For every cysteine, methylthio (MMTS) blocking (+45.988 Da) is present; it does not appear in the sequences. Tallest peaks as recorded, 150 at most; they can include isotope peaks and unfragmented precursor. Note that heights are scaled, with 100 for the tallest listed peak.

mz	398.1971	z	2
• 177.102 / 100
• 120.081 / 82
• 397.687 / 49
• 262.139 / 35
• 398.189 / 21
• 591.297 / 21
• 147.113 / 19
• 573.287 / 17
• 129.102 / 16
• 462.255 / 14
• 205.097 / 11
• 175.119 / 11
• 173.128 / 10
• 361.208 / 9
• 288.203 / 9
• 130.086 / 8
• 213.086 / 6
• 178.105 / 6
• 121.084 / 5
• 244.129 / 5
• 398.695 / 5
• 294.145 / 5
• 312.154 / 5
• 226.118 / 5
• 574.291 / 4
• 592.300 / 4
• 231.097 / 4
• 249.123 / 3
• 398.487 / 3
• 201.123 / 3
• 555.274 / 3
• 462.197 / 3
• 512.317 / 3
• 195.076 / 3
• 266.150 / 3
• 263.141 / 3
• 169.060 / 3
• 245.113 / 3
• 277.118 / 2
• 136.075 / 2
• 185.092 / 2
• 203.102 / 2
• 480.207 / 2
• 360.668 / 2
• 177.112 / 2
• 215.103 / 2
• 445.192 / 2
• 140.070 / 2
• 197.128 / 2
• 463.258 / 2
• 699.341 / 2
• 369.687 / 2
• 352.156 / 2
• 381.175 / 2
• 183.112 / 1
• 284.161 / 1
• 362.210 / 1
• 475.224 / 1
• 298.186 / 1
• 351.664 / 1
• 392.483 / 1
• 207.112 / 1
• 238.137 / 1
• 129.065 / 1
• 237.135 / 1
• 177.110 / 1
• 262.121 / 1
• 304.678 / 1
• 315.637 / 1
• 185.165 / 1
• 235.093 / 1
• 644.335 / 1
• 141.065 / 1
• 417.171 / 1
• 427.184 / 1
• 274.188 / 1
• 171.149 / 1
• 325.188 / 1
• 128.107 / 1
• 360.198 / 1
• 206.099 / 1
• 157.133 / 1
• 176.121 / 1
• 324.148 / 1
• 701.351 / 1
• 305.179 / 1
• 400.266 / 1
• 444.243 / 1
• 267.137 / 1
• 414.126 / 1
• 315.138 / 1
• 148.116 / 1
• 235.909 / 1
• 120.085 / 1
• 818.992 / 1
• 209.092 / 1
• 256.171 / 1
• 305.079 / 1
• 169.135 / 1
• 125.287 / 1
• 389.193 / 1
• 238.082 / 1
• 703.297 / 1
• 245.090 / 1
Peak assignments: 120.081 F immonium | 121.084 F immonium iso1 | 129.102 y1-H2O | 130.086 y1-NH3 | 147.113 y1 | 148.116 y1 iso1 | 173.128 int TV-CO | 177.102 a2 | 178.105 a2 iso1 | 183.112 int TV-H2O | 201.123 int TV | 203.102 int ET-CO | 205.097 b2 | 206.099 b2 iso1 | 213.086 int ET-H2O | 215.103 int VD | 231.097 int ET | 244.129 y2-H2O | 245.113 y2-NH3 | 249.123 int FE-CO | 262.139 y2 | 263.141 y2 iso1 | 277.118 int FE | 361.208 y3 | 362.210 y3 iso1 | 369.687 y6++ | 389.193 precursor-H2O++ | 444.243 y4-H2O | 445.192 int ETVD | 462.255 y4 | 463.258 y4 iso1 | 573.287 y5-H2O | 574.291 y5-H2O iso1 | 591.297 y5 | 592.300 y5 iso1
Sequences that fit:
  GFETVDK (0.99)
PTMs: none | Error: -1.7 ppm | Intensity explained: 67% | Bonds covered: 6 of 6 | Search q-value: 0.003

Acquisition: The sample was obtained from Marchantia polymorpha. Peptides were produced with trypsin as the protease. Peptides were fragmented with HCD and the spectra were recorded on Orbitrap Exploris 480.